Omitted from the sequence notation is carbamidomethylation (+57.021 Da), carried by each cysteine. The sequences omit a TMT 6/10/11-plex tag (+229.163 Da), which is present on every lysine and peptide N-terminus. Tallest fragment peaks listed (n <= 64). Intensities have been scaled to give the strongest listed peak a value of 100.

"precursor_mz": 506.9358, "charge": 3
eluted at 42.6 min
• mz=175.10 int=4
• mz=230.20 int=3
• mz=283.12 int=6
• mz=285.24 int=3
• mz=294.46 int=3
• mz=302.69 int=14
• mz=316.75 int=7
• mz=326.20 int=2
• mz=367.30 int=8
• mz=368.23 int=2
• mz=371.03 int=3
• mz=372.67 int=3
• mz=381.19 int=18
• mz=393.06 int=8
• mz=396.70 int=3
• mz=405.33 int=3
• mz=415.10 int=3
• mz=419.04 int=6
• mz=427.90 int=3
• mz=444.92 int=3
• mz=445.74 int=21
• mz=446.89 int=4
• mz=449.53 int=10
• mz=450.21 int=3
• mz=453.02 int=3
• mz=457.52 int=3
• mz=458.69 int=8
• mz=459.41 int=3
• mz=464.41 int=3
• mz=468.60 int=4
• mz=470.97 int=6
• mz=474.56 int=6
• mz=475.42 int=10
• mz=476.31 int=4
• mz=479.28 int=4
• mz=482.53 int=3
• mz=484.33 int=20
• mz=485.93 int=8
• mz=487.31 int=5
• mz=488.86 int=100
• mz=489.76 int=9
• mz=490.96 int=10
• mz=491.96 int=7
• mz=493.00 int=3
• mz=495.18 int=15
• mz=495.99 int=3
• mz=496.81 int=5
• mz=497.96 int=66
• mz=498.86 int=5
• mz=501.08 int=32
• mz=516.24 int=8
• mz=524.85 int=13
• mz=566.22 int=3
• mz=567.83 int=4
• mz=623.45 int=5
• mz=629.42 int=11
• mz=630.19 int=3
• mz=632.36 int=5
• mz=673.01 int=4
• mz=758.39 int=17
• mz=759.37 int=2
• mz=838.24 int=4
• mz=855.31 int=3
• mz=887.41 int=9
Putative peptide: HQHEEIQNVR
Est. probability: 99%
Mods: only the fixed ones
Elemental formula: C61[13C]4H104N21[15N]O20
Monoisotopic mass: 1517.7902 Da
Intensity explained: 28%
Bonds covered: 8 of 9
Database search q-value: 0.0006
Neutral mass: 1517.786 Da
Peptide ends: one end was not made by the enzyme
Order not shown by the fragments: N8-V9
Marked peaks:
y1	175.10
b1	367.30
b1 isotope	368.23
b4²⁺	381.19
b5²⁺	445.74
b2	495.18
b2 isotope	495.99
precursor-H2O³⁺	501.08
y4	516.24
b7²⁺	566.22
y5	629.42
b3	632.36
y6	758.39
y6 isotope	759.37
y7	887.41

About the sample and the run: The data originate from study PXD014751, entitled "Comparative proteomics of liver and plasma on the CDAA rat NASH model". The biological source of the sample is Rattus norvegicus. Experimental condition: strain: Han Wistar (RjHan:WI); time: 12 weeks on diet; diet: CDAA and CSAA animals mixed in one TMT plex. The digest was prepared with trypsin. Instrument: Orbitrap Fusion Lumos; fragmentation: CID. Fragments were measured at unit resolution, so match them within 0.5 m/z.